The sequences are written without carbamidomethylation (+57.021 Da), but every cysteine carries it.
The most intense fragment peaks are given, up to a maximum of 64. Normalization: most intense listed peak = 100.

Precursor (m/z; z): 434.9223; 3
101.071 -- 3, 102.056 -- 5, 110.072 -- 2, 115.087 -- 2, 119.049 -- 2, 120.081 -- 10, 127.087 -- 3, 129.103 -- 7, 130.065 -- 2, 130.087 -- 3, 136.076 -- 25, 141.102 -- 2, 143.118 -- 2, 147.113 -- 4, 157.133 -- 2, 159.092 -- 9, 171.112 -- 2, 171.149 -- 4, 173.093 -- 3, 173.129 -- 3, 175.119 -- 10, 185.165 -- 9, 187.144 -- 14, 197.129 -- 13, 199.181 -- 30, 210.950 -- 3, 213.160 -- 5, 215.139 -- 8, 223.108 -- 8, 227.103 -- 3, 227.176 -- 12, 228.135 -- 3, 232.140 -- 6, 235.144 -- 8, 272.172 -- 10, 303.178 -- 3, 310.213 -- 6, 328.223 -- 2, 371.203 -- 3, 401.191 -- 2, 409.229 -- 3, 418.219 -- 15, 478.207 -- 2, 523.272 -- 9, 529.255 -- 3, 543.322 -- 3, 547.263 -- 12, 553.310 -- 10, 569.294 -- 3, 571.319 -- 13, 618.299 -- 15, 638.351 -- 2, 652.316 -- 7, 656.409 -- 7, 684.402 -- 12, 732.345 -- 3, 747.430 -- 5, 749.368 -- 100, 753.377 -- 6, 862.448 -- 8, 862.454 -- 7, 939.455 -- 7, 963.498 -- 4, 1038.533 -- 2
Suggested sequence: LLLTLPENHPR (confidence 0.99)
Modifications: none
Precursor mass error: -0.4 ppm
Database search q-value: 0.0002
From protein: Small ribosomal subunit protein uS4 (P17959)
Position in protein: 57-67
Neutral mass: 1301.745 Da
Fragment matches: imm(E) = 102.056, imm(H) = 110.072, y1 = 175.119, a2 = 199.181, b2 = 227.176, y2 = 272.172, int LLT-H2O = 310.213, int LLT = 328.223, y3 = 409.229, int PENH = 478.207, y4 = 523.272, y5 = 652.316, y6-NH3 = 732.345, y6 = 749.368, y7 = 862.454, y8 = 963.498

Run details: Organism: Trypanosoma brucei. Conditions of this sample: material: cells; time: bloodstream form. The protease here was trypsin. Measurements were performed with Q Exactive as the instrument. Charge deconvolution was applied to those fragments whose charge was readable.